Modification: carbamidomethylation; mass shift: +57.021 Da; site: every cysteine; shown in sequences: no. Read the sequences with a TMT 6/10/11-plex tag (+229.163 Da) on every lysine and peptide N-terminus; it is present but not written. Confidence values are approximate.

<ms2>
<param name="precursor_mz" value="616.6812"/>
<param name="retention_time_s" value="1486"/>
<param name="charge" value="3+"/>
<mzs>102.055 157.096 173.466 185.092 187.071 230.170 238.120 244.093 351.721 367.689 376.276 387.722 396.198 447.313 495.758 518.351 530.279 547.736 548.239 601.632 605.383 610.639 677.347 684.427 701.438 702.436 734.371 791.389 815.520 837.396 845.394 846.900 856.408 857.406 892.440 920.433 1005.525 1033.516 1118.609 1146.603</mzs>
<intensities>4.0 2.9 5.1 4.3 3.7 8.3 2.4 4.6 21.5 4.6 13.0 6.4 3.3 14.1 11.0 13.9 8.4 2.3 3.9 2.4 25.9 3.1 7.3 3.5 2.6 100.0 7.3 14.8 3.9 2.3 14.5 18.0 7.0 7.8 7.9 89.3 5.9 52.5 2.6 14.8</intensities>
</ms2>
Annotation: 376.28 -> y1 +K; 447.31 -> y2 +A; 518.35 -> y3 +A; 605.38 -> y4 +S; 702.44 -> y5 +P; 351.72 -> y5++; 815.52 -> y6 +I; 530.28 -> b3 +AND; 677.35 -> b4 +F; 734.37 -> b5 +G; 791.39 -> b6 +G; 920.43 -> b7 +E; 1033.52 -> b8 +I; 1146.60 -> b9 +I; 684.43 -> y5-H2O; 892.44 -> a7; 1005.53 -> a8; 1118.61 -> a9; 157.10 -> internal PS-CO; 185.09 -> internal PS; 187.07 -> internal GE; 244.09 -> internal GGE; 102.06 -> immonium E; 230.17 -> tag ion
Shortlist:
* ANDFGGEIIPSAAK (prob. 99%)
Molecular formula: C77[13C]8H136N18[15N]2O25
Calculated monoisotopic mass: 1847.0195 Da
Species: Chlamydomonas reinhardtii
Observed mass: 1847.022 Da
Stretches of unproven order: A1-D3

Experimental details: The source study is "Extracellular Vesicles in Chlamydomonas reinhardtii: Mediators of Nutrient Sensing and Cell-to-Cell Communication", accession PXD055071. Species: Chlamydomonas reinhardtii. Sample conditions: material: extracellular vesicles from culture medium. Protein cleavage by trypsin. Precursors were fragmented using HCD; instrument: Orbitrap Fusion.